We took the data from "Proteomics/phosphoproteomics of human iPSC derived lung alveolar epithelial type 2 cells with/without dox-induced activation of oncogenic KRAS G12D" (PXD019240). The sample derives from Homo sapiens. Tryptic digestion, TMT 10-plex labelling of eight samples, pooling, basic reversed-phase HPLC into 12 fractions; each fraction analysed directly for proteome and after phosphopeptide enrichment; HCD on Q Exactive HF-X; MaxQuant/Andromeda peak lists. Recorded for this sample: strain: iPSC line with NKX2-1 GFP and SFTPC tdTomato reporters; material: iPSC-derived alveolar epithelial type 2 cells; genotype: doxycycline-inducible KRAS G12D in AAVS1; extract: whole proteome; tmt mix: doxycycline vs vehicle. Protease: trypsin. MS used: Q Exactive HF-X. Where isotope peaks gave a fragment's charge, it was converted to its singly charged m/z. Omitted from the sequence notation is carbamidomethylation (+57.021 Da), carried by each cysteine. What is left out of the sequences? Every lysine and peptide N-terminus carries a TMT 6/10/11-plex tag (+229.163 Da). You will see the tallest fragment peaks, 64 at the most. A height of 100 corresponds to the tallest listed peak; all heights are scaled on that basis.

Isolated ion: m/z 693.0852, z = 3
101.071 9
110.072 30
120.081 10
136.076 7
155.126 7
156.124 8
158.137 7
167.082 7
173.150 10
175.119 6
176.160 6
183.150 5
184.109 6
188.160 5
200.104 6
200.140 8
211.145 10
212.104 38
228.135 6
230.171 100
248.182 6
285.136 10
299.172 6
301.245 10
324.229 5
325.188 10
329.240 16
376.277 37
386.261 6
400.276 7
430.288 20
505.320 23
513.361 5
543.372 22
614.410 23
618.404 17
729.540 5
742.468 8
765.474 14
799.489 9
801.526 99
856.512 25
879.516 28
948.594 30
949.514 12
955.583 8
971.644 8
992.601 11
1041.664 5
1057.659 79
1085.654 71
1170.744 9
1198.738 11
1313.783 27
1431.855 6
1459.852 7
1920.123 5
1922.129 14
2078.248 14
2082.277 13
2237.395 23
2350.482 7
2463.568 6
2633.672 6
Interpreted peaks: 376.277 (y1 +K); 505.320 (y2 +E); 618.404 (y3 +L); 765.474 (y4 +F); 879.516 (y5 +N); 992.601 (y6 +I); 329.240 (b1 +V); 801.526 (b3 +KD); 948.594 (b4 +F); 1085.654 (b5 +H); 1198.738 (b6 +I); 1459.852 (b8 +NF); 301.245 (a1); 1057.659 (a5); 1170.744 (a6); 1431.855 (a8); 110.072 (Imm-H); 120.081 (Imm-F); 230.171 (cleaved tag)
Possible sequences:
* VKDFHINFLEK (very strong)
Formula: C90[13C]12H160N19[15N]3O23
Mass error: -0.1 ppm
Explained intensity: 57%
Bonds covered: 9 of 10
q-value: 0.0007
Taxon: Homo sapiens
Observed mass: 2076.234 Da
Residues whose order the peaks leave open: K2-D3